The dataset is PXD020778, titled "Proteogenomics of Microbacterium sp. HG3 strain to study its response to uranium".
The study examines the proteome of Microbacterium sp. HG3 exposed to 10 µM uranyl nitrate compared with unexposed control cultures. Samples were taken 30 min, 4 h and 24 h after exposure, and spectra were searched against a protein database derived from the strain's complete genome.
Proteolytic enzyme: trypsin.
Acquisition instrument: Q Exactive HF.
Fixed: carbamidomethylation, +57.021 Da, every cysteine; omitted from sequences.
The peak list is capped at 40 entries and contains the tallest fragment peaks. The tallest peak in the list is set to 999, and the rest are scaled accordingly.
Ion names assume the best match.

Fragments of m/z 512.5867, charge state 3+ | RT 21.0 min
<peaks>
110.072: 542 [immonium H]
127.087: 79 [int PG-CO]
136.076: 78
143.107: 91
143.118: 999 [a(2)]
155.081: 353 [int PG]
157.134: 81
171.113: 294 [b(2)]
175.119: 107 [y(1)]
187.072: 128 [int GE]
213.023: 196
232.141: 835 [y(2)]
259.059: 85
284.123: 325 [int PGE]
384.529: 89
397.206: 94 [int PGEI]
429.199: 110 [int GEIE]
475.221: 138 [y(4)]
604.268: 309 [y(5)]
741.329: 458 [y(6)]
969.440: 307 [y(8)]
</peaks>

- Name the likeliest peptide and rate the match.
  AVPGEIEVHEQDGR 99%

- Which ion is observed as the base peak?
  m/z 143.118 is labelled a(2), which refers to the first 2 residues (AV), charge 1+, minus CO.

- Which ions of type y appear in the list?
  y1, y2, y4, y5, y6 and y8.